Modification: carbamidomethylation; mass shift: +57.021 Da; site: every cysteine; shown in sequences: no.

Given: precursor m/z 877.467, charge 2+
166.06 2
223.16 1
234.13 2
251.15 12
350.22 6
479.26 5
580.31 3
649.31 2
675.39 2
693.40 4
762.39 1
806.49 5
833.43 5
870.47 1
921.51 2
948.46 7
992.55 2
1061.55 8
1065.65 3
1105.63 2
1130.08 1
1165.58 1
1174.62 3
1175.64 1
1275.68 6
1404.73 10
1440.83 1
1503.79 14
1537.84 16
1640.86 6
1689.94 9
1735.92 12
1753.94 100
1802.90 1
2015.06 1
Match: no confident match

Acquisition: The material is from Diplonema papillatum. Conditions of this sample: strain: ATCC 50162; material: cells; medium: ocean salt medium with 1% horse serum and 0.04% yeast extract; time: late exponential phase. The enzyme used for digestion was trypsin. Instrument used: LTQ Orbitrap Elite. Peaks come from MaxQuant's processed lists, in which most multiply charged fragments are given as 1+.